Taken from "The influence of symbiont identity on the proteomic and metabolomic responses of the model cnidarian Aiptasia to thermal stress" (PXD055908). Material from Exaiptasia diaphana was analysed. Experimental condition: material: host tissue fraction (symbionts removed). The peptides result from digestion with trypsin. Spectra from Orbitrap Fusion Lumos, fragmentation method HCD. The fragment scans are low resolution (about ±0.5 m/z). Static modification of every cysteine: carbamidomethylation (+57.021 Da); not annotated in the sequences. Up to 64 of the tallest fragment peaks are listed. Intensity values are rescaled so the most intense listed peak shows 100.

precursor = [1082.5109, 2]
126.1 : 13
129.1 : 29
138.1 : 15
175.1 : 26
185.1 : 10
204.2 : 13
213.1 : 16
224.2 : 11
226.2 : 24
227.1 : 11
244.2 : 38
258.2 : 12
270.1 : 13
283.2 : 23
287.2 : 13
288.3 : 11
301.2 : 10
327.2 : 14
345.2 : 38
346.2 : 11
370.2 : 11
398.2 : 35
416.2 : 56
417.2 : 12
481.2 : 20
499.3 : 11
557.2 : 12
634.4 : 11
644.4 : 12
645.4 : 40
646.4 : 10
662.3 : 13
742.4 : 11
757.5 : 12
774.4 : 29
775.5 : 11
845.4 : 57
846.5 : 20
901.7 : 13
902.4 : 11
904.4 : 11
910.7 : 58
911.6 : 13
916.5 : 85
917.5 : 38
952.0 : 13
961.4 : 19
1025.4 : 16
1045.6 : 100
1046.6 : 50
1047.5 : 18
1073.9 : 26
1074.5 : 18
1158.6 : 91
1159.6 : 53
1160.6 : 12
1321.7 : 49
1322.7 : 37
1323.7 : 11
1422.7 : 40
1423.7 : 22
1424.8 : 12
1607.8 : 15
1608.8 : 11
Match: DKTPDGQTYLEAAENDQLR (confidence 99%)
Modified residues: none
Formula: C90H142N26O36
Precursor error: -0.4 ppm
Backbone bonds with an ion: 14 of 18
Protein match: Myotrophin (A0A913X622)
Protein's organism: Exaiptasia diaphana
Observed mass: 2163.007 Da
Residues the ladder does not order: D1-K2, P4-D5, G6-Q7, N15-D16
Marked peaks: 175.1 = y1 | 226.2 = b2-18 | 244.2 = b2 | 288.3 = y2 | 327.2 = b3-18 | 345.2 = b3 | 398.2 = y3-18 | 416.2 = y3 | 417.2 = y3 isotope | 557.2 = b5 | 645.4 = y5 | 646.4 = y5 isotope | 742.4 = b7 | 757.5 = y6-17 | 774.4 = y6 | 775.5 = y6 isotope | 845.4 = y7 | 846.5 = y7 isotope | 910.7 = y16^2+ | 916.5 = y8 | 917.5 = y8 isotope | 952.0 = y17-18^2+ | 1045.6 = y9 | 1046.6 = y9 isotope | 1073.9 = parent-18^2+ | 1158.6 = y10 | 1159.6 = y10 isotope | 1321.7 = y11 | 1322.7 = y11 isotope | 1422.7 = y12 | 1423.7 = y12 isotope | 1607.8 = y14 | 1608.8 = y14 isotope